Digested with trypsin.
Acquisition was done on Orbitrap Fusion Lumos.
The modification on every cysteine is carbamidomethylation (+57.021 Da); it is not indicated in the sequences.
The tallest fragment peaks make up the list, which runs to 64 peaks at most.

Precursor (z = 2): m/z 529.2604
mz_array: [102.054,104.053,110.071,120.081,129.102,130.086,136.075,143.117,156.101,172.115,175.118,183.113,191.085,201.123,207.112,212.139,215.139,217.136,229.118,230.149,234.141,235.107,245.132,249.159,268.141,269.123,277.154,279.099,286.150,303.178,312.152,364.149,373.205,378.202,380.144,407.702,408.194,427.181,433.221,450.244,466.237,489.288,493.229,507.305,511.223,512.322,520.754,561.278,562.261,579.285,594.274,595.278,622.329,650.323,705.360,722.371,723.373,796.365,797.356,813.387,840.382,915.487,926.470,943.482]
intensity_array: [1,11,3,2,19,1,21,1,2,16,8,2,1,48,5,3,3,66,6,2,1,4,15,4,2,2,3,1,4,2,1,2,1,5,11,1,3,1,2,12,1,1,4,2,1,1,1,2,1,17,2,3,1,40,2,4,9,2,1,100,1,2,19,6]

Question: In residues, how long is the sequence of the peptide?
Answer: The peptide is 8 residues long.

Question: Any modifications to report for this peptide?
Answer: The answer is no.

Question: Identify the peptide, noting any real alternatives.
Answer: MLYAEFQR - 0.99

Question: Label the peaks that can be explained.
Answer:
  102.05 immonium E
  104.05 immonium M
  120.08 immonium F
  136.08 immonium Y
  175.12 y1
  207.11 internal YA-CO
  217.14 a2
  235.11 internal YA
  245.13 b2
  249.16 internal LY-CO
  277.15 internal LY
  286.15 y2-NH3
  303.18 y2
  364.15 internal YAE
  408.19 b3
  433.22 y3-NH3
  450.24 y3
  561.28 y4-H2O
  562.26 y4-NH3
  579.29 y4
  650.32 y5
  796.37 y6-NH3
  813.39 y6
  926.47 y7

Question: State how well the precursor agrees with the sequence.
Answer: The error is 0.0 ppm relative to the theoretical m/z of 529.2604.